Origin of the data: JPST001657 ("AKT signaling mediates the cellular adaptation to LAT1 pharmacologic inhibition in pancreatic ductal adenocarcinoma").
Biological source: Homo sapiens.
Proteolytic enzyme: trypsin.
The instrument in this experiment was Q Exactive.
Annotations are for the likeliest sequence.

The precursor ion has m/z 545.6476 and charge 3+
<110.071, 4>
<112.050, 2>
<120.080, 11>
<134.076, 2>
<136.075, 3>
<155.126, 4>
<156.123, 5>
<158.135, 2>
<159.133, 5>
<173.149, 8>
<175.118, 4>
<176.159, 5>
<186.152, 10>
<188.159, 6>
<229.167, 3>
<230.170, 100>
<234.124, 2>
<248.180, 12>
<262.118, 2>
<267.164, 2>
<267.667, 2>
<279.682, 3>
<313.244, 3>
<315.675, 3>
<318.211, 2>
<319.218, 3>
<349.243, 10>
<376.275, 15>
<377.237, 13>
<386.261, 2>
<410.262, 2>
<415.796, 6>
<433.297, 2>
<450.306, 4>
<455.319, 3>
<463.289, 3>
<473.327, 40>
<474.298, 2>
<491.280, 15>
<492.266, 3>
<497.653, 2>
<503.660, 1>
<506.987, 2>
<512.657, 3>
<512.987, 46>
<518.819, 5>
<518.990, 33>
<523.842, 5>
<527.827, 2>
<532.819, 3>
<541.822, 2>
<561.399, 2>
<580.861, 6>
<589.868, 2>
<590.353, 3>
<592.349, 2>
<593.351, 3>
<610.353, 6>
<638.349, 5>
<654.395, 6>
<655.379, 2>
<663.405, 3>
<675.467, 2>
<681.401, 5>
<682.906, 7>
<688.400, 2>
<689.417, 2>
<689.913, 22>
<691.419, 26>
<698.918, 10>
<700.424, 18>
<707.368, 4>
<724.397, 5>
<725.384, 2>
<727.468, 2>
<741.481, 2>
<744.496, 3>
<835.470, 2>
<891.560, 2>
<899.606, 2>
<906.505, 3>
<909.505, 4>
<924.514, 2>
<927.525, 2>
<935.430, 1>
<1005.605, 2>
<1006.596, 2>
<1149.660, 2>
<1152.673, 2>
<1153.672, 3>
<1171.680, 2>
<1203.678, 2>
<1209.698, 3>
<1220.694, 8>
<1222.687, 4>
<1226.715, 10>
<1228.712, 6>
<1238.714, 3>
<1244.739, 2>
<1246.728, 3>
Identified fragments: y1 +K[+229.1629] = 376.275, y2 +P = 473.327, y3 2+ +K[+229.1629] = 415.796, b1 +[+229.1629]-F = 377.237, b2 +N = 491.280, b3 +F = 638.349, y2-H2O = 455.319, y4-H3PO4 = 899.606, y4-H3PO4 2+ = 450.306, y5-H3PO4 2+ = 523.842, y6-H3PO4 2+ = 580.861, b4-H3PO4 = 707.368, b5-H3PO4 2+ = 532.819, a1 = 349.243, a2 = 463.289, a3 = 610.353, prec-H3PO4 3+ = 512.987, imm F = 120.080, intact tag = 230.170
Top candidate: [+229.1629]-FNFS[+79.9663]K[+229.1629]PK[+229.1629]
Certainty: 0.99
Precursor error: +0.5 ppm
Cleavages seen: 6 of 6
Protein: Neuroblast differentiation-associated protein AHNAK (AHNAK, Q09666)
Protein positions: 5717-5723
Organism: Homo sapiens
Order not shown by the fragments: none